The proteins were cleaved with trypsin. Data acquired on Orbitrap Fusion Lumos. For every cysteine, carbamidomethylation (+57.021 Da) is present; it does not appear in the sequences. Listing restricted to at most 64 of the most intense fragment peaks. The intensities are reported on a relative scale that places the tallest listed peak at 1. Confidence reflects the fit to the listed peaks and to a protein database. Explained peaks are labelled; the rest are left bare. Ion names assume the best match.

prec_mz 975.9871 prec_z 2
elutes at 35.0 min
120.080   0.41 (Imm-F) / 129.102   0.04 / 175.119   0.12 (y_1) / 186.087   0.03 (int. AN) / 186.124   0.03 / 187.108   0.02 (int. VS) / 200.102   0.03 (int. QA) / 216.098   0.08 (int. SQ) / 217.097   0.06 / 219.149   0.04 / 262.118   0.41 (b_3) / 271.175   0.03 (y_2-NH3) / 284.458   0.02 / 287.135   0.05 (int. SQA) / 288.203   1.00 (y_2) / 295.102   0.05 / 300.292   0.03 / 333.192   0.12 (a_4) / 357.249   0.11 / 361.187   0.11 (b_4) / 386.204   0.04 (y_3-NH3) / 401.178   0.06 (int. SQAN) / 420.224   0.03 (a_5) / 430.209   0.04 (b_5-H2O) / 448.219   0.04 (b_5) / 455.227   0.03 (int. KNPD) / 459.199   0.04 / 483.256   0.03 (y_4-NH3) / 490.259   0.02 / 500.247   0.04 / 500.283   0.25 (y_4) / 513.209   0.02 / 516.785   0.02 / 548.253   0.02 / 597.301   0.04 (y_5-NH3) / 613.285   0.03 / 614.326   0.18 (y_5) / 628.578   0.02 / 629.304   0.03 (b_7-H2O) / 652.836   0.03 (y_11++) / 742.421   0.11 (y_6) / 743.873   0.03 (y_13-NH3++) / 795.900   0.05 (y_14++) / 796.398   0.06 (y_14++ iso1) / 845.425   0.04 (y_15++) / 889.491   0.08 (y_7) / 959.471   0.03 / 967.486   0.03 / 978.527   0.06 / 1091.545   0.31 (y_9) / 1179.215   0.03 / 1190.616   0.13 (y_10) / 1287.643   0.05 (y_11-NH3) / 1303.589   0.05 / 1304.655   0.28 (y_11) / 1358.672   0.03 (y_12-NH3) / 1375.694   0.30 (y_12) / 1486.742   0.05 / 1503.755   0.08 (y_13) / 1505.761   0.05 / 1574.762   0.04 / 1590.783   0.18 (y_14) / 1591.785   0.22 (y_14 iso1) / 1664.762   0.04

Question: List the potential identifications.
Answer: GGFVSQANVDSFKNPDIR
Confidence: firm
Runners-up: none close

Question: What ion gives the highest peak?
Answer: Ion y_2 is the peak at m/z 288.203: the last 2 residues (IR), charge 1+.

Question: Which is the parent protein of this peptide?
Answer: Multifunctional fusion protein (secD, A0A2G8I9Q0), residues 790 to 807 (other genes whose proteins hold it: 1).